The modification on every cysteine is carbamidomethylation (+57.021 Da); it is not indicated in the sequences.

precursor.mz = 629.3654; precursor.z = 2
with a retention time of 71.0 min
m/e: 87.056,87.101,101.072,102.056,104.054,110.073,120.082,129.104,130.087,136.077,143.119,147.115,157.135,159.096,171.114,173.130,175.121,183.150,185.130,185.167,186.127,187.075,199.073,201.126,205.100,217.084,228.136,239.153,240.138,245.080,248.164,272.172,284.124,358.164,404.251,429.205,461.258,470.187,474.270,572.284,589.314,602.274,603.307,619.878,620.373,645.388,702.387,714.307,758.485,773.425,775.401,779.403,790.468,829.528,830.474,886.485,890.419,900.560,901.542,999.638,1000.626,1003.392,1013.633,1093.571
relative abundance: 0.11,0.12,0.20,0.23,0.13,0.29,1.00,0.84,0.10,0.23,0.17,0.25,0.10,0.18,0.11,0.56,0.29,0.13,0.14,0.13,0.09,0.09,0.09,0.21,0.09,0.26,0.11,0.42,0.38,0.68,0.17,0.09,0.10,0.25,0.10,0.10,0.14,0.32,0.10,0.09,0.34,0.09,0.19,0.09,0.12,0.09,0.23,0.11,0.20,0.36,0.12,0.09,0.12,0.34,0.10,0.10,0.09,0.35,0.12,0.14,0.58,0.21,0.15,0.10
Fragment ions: y1 +K at 147.115; y4 +TGV at 404.251; y6 +QI at 645.388; y7 +L at 758.485; y8 +A at 829.528; y9 +A at 900.560; y10 +L at 1013.633; b2 +DE at 245.080; b3 +L at 358.164; b4 +A at 429.205; y1-H2O at 129.104; y1-NH3 at 130.087; b11-H2O at 1093.571; a2 at 217.084; Q immonium at 101.072; E immonium at 102.056
Candidates:
  DELAALQITGVK (high, 99%)
Mass error: +14.8 ppm | Share of listed intensity explained: 31% | Bond coverage: 7 of 11 | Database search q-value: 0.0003 | Measured neutral mass: 1256.716 Da | Peptide ends: one end was not made by the enzyme | Residues whose order the peaks leave open: D1-E2, Q7-I8, T9-V11

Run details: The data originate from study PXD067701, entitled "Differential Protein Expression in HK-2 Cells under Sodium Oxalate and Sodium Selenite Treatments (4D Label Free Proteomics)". Sample source (organism): Homo sapiens. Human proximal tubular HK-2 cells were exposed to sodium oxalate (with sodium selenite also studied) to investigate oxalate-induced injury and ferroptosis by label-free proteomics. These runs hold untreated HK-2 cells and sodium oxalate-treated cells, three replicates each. The protease here was trypsin. The peptide ions were fragmented by HCD; the mass spectrometer was Q Exactive.